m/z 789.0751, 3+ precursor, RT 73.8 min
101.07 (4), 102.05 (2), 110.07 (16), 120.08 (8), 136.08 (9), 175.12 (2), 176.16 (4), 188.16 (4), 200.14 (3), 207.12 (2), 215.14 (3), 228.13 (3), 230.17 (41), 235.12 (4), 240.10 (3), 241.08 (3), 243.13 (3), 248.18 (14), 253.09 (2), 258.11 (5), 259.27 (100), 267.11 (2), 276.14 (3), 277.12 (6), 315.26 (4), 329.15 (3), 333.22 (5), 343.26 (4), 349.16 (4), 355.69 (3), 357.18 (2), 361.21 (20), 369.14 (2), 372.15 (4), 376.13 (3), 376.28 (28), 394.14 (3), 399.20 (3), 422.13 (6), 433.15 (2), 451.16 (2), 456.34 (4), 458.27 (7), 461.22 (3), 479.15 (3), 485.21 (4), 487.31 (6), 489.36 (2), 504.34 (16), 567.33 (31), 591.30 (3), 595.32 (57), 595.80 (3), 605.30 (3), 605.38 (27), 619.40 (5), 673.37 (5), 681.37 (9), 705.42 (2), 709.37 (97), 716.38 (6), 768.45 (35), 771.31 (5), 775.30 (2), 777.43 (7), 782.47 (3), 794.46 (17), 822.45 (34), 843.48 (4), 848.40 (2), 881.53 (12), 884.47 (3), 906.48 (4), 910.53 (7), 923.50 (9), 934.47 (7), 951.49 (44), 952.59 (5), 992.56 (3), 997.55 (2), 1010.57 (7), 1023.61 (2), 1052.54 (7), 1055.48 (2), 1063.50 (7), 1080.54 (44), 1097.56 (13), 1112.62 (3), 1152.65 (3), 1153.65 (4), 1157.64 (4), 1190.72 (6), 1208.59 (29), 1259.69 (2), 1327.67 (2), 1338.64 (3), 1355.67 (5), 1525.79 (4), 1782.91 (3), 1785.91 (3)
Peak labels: 101.07 = imm. Q, 102.05 = imm. E, 110.07 = imm. H, 120.08 = imm. F, 136.08 = imm. Y, 200.14 = internal NL-CO, 207.12 = internal PH-CO, 215.14 = internal LE-CO, 228.13 = internal NL, 230.17 = intact tag, 235.12 = internal PH, 240.10 = internal EQ-H2O, 243.13 = internal LE, 258.11 = internal EQ, 276.14 = internal QF, 277.12 = internal FE, 333.22 = a1, 349.16 = internal PHN, 357.18 = internal NLE, 361.21 = b1, 376.28 = y1, 458.27 = b2, 487.31 = y2-NH3, 504.34 = y2, 567.33 = a3, 595.32 = b3, 595.80 = b8-H2O^2+, 605.38 = y3, 681.37 = a4, 709.37 = b4, 768.45 = y4, 794.46 = a5, 822.45 = b5, 881.53 = y5, 923.50 = a6, 934.47 = b6-NH3, 951.49 = b6, 992.56 = y6-H2O, 1010.57 = y6, 1052.54 = a7, 1063.50 = b7-NH3, 1080.54 = b7, 1157.64 = y7, 1208.59 = b8, 1327.67 = a9, 1338.64 = b9-NH3, 1355.67 = b9, 1525.79 = y10-H2O
Sequence: [TMT6plex]-MPHNLEEQFEIYTQK[TMT6plex], 90%
Monoisotopic mass: 2364.2190 Da
Mass error: -6.5 ppm
Intensity explained: 70%
Bond coverage: 14 of 14
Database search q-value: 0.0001

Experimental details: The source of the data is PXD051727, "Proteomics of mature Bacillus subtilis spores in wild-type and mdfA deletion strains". The analysed material came from Bacillus subtilis PY79. Conditions of this sample: strain: PY79; material: mature spores; extract: high pH reversed-phase peptide fraction; fraction: 4. Digestion of the proteins employed trypsin. Spectrometer: Orbitrap Fusion.